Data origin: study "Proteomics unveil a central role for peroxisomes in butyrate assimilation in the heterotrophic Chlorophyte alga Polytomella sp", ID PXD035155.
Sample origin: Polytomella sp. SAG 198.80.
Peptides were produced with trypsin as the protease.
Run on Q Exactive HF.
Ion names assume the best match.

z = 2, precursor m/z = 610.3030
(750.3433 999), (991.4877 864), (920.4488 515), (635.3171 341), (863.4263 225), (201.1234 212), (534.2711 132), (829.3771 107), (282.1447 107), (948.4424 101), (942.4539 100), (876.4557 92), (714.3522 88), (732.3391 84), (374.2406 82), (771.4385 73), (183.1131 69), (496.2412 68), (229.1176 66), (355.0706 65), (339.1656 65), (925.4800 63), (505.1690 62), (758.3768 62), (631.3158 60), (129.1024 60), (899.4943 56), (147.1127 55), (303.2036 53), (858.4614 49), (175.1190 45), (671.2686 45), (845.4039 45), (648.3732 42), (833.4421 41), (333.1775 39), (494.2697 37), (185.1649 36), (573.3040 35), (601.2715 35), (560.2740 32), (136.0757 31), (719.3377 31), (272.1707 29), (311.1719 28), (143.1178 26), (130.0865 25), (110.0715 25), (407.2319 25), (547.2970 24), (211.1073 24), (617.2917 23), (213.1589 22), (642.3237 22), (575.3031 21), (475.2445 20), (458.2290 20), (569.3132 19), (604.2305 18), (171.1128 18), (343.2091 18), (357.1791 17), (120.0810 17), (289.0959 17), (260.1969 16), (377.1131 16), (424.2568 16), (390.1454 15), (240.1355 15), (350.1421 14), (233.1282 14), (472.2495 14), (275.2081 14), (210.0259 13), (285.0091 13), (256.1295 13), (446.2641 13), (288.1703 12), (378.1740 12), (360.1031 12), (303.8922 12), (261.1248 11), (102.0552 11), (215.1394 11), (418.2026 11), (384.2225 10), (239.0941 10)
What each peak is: 147.11 -> y1 +K | 303.20 -> y3 +GV | 374.24 -> y4 +A | 534.27 -> y5 +C[+57.0215] | 635.32 -> y6 +T | 750.34 -> y7 +D | 863.43 -> y8 +I | 920.45 -> y9 +G | 991.49 -> y10 +A | 496.24 -> y10 2+ | 229.12 -> b2 +EV | 357.18 -> b4 +AG | 129.10 -> y1-H2O | 130.09 -> y1-NH3 | 732.34 -> y7-H2O | 211.11 -> b2-H2O | 282.14 -> b3-H2O | 339.17 -> b4-H2O | 102.06 -> a1 | 201.12 -> a2 | 143.12 -> internal VA-CO | 171.11 -> internal VA | 289.10 -> internal C[+57.0215]AG | 377.11 -> internal DTC[+57.0215] | 390.15 -> internal TC[+57.0215]AG
Candidate peptides: {"EVAGIDTC[+57.0215]AGVK": 0.99}
Elemental formula: C50H86N14O19S
Calculated mass: 1218.5914 Da
Error: +0.0 ppm
Intensity explained: 66%
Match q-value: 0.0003
Observed mass: 1218.591 Da
Residues whose order the peaks leave open: E1-V2, G10-V11